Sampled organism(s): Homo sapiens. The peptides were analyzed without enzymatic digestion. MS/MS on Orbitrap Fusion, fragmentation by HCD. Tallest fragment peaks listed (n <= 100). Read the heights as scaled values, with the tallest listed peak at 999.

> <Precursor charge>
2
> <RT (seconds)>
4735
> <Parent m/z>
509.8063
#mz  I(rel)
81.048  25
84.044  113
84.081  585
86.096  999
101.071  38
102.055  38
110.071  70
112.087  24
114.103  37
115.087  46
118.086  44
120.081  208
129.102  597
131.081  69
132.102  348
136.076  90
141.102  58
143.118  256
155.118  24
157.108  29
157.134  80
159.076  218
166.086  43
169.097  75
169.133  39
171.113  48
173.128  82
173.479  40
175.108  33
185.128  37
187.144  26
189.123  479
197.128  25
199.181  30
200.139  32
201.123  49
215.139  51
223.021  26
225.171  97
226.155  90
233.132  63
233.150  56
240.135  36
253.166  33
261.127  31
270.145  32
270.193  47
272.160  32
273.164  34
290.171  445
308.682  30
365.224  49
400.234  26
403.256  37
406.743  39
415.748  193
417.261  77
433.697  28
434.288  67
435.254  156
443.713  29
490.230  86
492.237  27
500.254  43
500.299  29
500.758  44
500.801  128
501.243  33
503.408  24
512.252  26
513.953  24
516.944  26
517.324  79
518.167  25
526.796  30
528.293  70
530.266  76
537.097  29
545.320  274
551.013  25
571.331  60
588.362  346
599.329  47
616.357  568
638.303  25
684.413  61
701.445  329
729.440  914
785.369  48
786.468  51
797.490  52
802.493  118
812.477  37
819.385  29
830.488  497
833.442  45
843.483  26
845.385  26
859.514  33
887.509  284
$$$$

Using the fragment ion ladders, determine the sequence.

From precursor m/z 509.8063 and charge 2+, the neutral mass comes to 1017.598 Da.

Starting from water plus a proton (19.018), the y series reads from the C-terminus:
y1 132.102: +113.084 = L/I
y2 189.123: +57.021 = G
y3 290.171: +101.048 = T
y4 403.256: +113.085 = L/I
Last y -> MH+ (whole peptide): 615.35 = residues left unassigned

Take a proton (1.007) as the start and read the b series from the N-terminus:
b2 270.193: +269.186 = possibly L/I + R (order not shown)
b3 417.261: +147.068 = F
b4 545.320: +128.059 = Q
b5 616.357: +71.037 = A
b6 729.440: +113.083 = L/I
b7 830.488: +101.048 = T
b8 887.509: +57.021 = G
Remaining mass between the last b ion and MH+ - H2O: 113.09 = L/I

So far the sequence reads [269.186]FQALTGL, with masses in place of the unread parts. Read L as L or I.

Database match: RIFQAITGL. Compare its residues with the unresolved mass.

269.186 Da is RI, whose residues add up to 269.185.
Whole peptide: calculated 1017.597 Da, measured 1017.598.

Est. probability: 99%
What each peak is: 132.102: y1, 189.123: y2, 290.171: y3, 403.256: y4, 270.193: b2, 417.261: b3, 545.320: b4, 273.164: b4 2+, 616.357: b5, 308.682: b5 2+, 729.440: b6, 365.224: b6 2+, 830.488: b7, 415.748: b7 2+, 887.509: b8, 171.113: y2-H2O, 272.160: y3-H2O, 253.166: b2-NH3, 400.234: b3-NH3, 528.293: b4-NH3, 599.329: b5-NH3, 812.477: b7-H2O, 406.743: b7-H2O 2+, 435.254: b8-H2O 2+, 517.324: a4, 588.362: a5, 701.445: a6, 802.493: a7, 859.514: a8, 500.801: precursor-H2O 2+, 131.081: internal TG-CO, 157.134: internal AI-CO, 159.076: internal TG, 185.128: internal AI, 187.144: internal IT-CO, 197.128: internal IT-H2O, 215.139: internal IT, 84.044: Imm-Q-NH3, 86.096: Imm-L/I, 101.071: Imm-Q, 112.087: Imm-R-NH3, 120.081: Imm-F